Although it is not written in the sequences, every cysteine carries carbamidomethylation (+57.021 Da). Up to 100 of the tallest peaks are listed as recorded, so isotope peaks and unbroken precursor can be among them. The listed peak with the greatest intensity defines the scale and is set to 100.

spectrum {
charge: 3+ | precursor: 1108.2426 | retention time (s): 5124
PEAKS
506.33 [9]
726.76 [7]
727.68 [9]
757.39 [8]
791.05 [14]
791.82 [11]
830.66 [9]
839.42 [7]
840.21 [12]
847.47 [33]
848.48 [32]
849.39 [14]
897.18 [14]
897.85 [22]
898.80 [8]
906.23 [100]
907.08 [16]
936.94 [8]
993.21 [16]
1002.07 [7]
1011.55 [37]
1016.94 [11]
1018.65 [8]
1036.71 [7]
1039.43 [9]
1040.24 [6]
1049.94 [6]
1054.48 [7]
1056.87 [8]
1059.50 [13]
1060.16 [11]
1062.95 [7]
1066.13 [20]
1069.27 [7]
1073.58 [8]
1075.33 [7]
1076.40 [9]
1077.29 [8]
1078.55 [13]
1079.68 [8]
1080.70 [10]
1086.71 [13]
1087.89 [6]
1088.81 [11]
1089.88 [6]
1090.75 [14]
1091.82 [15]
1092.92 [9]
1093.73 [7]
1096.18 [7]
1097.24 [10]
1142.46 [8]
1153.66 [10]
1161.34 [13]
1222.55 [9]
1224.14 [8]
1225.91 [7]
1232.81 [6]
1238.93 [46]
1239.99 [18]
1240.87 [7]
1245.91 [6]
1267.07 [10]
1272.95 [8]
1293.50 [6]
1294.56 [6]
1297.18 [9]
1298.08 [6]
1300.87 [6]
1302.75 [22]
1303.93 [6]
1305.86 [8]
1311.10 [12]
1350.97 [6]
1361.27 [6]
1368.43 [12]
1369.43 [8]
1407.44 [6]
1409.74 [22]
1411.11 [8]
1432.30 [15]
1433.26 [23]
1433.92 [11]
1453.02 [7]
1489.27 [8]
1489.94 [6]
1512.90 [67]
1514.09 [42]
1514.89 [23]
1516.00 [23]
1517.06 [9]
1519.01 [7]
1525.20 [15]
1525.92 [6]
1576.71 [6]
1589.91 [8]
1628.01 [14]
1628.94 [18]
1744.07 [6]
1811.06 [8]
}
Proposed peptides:
- HRPDLIDYSKLNKDDPIGNINLAMEIAEK, 99%
PTMs: none; Elemental formula: C145H236N40O47S; Intensity explained: 37%; Backbone bonds with an ion: 13 of 28; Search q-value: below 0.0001; Protein's organism: Mus musculus; Order not shown by the fragments: H1-D4, L5-D7, Y8-K10, L11-N12, P16-I17, N19-I20, N21-L22, A23-E25, I26-A27, E28-K29
Labelled peaks:
| m/z | ion |
|---|---|
| 506.33 | b4 |
| 791.05 | b13²⁺ |
| 847.47 | b7 |
| 897.18 | b15-H2O²⁺ |
| 906.23 | b15²⁺ |
| 993.21 | y18²⁺ or b26³⁺ |
| 1016.94 | b27³⁺ |
| 1018.65 | y9 |
| 1039.43 | b18²⁺ |
| 1049.94 | y19²⁺ |
| 1238.93 | y22²⁺ |
| 1245.91 | y11 |
| 1267.07 | b22²⁺ |
| 1302.75 | y12 |
| 1303.93 | y12 M+1 |
| 1432.30 | b25²⁺ |
| 1453.02 | b12 |
| 1512.90 | y14 |
| 1514.09 | y14 M+1 |
| 1628.01 | y15 |
| 1628.94 | y15 M+1 |
| 1811.06 | b15 |

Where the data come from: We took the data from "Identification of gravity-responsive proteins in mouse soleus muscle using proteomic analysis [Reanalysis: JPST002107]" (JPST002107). The material is from Mus musculus. Recorded for this sample: strain: C57BL/6J; material: soleus muscle; treatment: hypergravity. The sample was digested using trypsin. The mass spectrometer was LTQ Orbitrap Elite. Fragment m/z values are accurate only to about 0.5.